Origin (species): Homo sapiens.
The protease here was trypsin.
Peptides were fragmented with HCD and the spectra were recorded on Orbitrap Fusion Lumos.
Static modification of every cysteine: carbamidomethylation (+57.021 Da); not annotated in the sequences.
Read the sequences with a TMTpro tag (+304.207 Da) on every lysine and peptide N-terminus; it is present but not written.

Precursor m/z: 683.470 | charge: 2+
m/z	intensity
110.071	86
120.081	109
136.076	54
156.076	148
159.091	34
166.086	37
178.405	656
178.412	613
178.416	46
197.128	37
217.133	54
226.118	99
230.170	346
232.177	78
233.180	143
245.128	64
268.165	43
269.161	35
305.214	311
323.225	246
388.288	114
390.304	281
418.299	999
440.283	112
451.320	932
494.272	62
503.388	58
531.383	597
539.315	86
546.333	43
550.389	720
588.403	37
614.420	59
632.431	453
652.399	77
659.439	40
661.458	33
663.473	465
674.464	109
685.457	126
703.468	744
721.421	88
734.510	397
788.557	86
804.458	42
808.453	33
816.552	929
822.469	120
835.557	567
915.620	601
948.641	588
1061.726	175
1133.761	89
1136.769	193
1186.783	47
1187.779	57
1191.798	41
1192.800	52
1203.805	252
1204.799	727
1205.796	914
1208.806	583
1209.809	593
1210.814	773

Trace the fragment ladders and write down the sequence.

For the precursor at m/z 683.470 in charge state 2+, the neutral mass is 1364.925 Da.

Stepping through the y ions from the C-terminus, beginning from water plus a proton (19.018):
y1 451.320: +432.302 = K(+304.21)
y2 550.389: +99.069 = V
y3 663.473: +113.084 = L/I
y4 734.510: +71.037 = A
y5 835.557: +101.047 = T
y6 948.641: +113.084 = L/I
Whole peptide (MH+) minus the last y ion: 417.29 = L/I with the terminal +304.21

b ions: N-terminus first, starting mass one proton (1.007):
b1 418.299: +417.292 = L/I with the terminal +304.21
b2 531.383: +113.084 = L/I
b3 632.431: +101.048 = T
b4 703.468: +71.037 = A
b5 816.552: +113.084 = L/I
b6 915.620: +99.068 = V
Delta (MH+ - H2O - last b): 432.30 = K(+304.21)

Peptide matched to the spectrum: LLTAIVK, computed mass 1364.925 Da. Note that the steps do not separate L from I.

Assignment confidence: 99%
Peak labels: {"418.299": "b1", "451.320": "y1", "816.552": "b5", "703.468": "b4", "550.389": "y2", "915.620": "b6", "531.383": "b2", "948.641": "y6", "835.557": "y5", "663.473": "y3", "632.431": "b3", "734.510": "y4", "305.214": "cleaved tag", "390.304": "a1", "685.457": "b4-H2O", "674.464": "parent-H2O²⁺", "788.557": "a5", "614.420": "b3-H2O", "503.388": "a2"}